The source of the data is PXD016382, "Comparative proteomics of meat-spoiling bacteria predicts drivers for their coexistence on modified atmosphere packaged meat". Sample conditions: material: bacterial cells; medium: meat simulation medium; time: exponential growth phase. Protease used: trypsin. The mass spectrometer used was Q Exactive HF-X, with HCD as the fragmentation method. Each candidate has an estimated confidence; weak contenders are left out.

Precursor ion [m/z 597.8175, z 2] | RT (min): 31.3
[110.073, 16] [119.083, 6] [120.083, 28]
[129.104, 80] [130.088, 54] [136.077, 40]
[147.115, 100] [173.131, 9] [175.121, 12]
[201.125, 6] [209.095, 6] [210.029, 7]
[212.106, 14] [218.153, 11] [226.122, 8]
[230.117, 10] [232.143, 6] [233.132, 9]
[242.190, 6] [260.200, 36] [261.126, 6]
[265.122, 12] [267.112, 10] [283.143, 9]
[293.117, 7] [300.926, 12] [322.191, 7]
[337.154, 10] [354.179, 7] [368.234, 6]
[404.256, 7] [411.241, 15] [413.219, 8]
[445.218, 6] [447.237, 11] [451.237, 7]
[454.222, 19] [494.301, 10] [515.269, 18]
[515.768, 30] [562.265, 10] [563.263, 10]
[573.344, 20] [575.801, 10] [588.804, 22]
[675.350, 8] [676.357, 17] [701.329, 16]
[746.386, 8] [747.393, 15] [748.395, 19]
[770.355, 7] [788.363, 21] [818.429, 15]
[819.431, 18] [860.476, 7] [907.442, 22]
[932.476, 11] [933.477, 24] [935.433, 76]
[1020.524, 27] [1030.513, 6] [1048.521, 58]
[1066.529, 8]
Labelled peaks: 147.115 -> y1 +K | 260.200 -> y2 +L | 494.301 -> y4 +SF | 230.117 -> b2 +TQ | 515.269 -> b4 +ER | 701.329 -> b6 +GE | 788.363 -> b7 +S | 935.433 -> b8 +F | 1048.521 -> b9 +L | 129.104 -> y1-H2O | 130.088 -> y1-NH3 | 242.190 -> y2-H2O | 212.106 -> b2-H2O | 770.355 -> b7-H2O | 1030.513 -> b9-H2O | 907.442 -> a8 | 1020.524 -> a9 | 120.083 -> immonium F
Proposed peptide: TQERGESFLK
Confidence: 99%
Modified residues: none
Formula: C51H83N15O18
Precursor error: +13.7 ppm
Share of listed intensity explained: 52%
Bond coverage: 6 of 9
Residues the ladder does not order: T1-Q2, E3-R4, G5-E6
Probably mixed in: YPNAAIDSQGR, charge 2, m/z 596.30; its peaks: 175.121 -> y1 | 232.143 -> y2 | 261.126 -> b2 | 447.237 -> y4 | 562.265 -> y5 | 675.350 -> y6 | 746.386 -> y7